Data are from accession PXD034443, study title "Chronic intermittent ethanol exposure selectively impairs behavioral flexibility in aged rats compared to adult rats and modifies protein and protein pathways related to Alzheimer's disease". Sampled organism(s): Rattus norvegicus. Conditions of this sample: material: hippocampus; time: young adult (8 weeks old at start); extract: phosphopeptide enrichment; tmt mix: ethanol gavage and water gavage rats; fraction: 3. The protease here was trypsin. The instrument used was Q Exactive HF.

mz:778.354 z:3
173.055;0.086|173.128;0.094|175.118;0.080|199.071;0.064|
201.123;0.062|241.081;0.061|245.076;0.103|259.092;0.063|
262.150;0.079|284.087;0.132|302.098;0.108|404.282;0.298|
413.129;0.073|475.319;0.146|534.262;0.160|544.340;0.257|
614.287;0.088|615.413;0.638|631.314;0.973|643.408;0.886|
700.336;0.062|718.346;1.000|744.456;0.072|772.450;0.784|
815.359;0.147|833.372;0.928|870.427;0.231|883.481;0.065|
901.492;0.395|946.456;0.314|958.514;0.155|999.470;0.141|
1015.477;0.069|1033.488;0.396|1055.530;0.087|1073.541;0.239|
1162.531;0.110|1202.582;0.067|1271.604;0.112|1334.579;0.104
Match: [TMTpro]-VAS[Phospho]VEEGDESLDSPGSQSR
Certainty: 99%
Also possible: none found
PTMs: a TMTpro tag on the N-terminus and phosphorylation on S3 | Share of listed intensity explained: 89% | Cleavages seen: 13 of 18 | Organism: Rattus norvegicus | Precursor neutral mass: 2332.040 Da
Ion assignments: 175.118 is y1; 262.150 is y2; 534.262 is y5; 631.314 is y6; 718.346 is y7; 833.372 is y8; 946.456 is y9; 1033.488 is y10; 1162.531 is y11; 1334.579 is y13; 404.282 is b1; 475.319 is b2; 870.427 is b5; 999.470 is b6; 614.287 is y6-NH3; 700.336 is y7-H2O; 815.359 is y8-H2O; 1015.477 is y10-H2O; 544.340 is b3-H3PO4; 643.408 is b4-H3PO4; 772.450 is b5-H3PO4; 901.492 is b6-H3PO4; 958.514 is b7-H3PO4; 1073.541 is b8-H3PO4; 1202.582 is b9-H3PO4; 173.055 is int(GD); 173.128 is int(SL-CO); 201.123 is int(SL); 241.081 is int(EE-H2O); 245.076 is int(DE); 259.092 is int(EE); 284.087 is int(EGD-H2O); 302.098 is int(EGD)